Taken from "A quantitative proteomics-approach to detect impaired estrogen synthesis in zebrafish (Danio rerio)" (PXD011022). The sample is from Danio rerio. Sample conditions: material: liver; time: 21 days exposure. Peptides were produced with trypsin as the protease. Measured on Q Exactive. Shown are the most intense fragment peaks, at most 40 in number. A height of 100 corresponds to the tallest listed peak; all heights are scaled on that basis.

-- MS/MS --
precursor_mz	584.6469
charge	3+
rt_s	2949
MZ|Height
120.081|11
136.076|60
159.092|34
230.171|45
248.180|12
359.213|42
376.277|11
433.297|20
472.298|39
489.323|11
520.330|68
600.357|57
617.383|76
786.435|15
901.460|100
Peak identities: 136.076 imm(Y); 159.092 imm(W); 230.171 tag ion; 359.213 b1; 376.277 y1; 433.297 y2; 472.298 b2; 520.330 y3; 600.357 b3; 617.383 y4; 786.435 b4; 901.460 b5
Peptide matches: {"[+229.1629]-EIQWDYAPSGK[+229.1629]": "high, 99%"}
Molecular formula: C75[13C]8H124N16[15N]2O23 | Precursor mass error: -6.1 ppm | Matched intensity: 94% | Cleavages seen: 9 of 10 | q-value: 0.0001 | Protein: ferroxidase (cp, Q7ZU12) | Residues: 31-41 | Species: Danio rerio | Stretches of unproven order: Y6-A7